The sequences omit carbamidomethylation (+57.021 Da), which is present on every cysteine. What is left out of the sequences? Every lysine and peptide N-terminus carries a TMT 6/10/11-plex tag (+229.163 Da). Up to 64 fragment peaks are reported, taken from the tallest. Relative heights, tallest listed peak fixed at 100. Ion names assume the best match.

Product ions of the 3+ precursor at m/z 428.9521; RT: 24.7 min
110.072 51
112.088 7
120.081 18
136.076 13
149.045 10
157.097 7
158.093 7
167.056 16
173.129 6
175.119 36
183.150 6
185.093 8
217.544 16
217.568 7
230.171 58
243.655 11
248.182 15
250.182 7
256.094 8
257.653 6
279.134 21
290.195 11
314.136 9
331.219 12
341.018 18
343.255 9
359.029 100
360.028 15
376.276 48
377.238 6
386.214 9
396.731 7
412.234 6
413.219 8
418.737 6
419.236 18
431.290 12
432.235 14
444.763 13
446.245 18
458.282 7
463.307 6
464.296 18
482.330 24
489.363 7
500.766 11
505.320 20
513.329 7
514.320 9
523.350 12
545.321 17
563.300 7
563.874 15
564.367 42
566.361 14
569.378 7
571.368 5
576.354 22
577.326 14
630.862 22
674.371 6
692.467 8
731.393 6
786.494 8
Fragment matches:
- whole tag, 230.171
- y1, 376.276
- b2-NH3, 482.330
- y3, 576.354
- y2, 505.320
- b3-NH3²⁺, 290.195
- b1, 343.255
- y5, 786.494
- b4-NH3, 692.467
- immonium R-NH3, 112.088
- b2²⁺, 250.182
Best candidate: IRPLAEK
Certainty: likely
Other contenders: IRPIAEK, unlikely
The sequence fits with Ile and with Leu.
Observed mass: 1283.834 Da

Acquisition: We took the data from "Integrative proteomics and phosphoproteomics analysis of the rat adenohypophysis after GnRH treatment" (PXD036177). In terms of species, the sample is from Rattus norvegicus. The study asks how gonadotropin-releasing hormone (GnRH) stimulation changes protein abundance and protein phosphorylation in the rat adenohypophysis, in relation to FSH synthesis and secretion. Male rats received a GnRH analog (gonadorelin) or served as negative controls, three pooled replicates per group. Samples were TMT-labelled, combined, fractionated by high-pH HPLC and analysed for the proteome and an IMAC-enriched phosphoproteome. Recorded for this sample: material: adenohypophysis; multiplexed conditions: negative control and GnRH (gonadorelin) treated. Proteins were proteolysed with trypsin. Instrument: Q Exactive HF (fragmentation by HCD).